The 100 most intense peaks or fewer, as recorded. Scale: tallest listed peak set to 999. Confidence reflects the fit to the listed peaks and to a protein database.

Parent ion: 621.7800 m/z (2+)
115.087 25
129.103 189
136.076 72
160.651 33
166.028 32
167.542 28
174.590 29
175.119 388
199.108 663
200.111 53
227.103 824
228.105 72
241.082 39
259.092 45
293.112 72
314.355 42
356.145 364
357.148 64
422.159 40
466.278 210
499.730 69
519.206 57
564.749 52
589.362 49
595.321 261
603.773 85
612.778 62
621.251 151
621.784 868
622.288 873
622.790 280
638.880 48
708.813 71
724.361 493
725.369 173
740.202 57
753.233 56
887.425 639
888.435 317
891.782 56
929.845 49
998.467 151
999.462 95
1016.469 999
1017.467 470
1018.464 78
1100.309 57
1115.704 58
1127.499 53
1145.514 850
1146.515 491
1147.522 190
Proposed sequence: PEEYEEYKR - 0.90
Mods: none; Elemental formula: C55H79N13O20; Calculated mass: 1241.5564 Da; Intensity explained: 90%; Protein: Protein FAM221A (FAM221A, A4D161); Residues: 35-43; Species: Homo sapiens; Measured neutral mass: 1241.545 Da; Order taken from the database: Y7-K8
Ion assignments: 136.08 (immonium Y), 175.12 (y1), 199.11 (a2), 200.11 (a2 13C), 227.10 (b2), 228.11 (b2 13C), 241.08 (int. EE-18), 259.09 (int. EE), 293.11 (int. EY), 356.15 (b3), 357.15 (b3 13C), 422.16 (int. EEY), 466.28 (y3), 499.73 (y7-18^2), 519.21 (b4), 564.75 (y8-17^2), 595.32 (y4), 612.78 (prec-18^2), 621.78 (prec^2), 622.29 (prec^2 13C), 622.79 (prec^2 13C2), 724.36 (y5), 725.37 (y5 13C), 887.43 (y6), 888.44 (y6 13C), 998.47 (y7-18), 999.46 (y7-18 13C), 1016.47 (y7), 1017.47 (y7 13C), 1018.46 (y7 13C2), 1127.50 (y8-18), 1145.51 (y8), 1146.52 (y8 13C), 1147.52 (y8 13C2)

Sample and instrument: The sample comes from Homo sapiens. Fragmentation = HCD.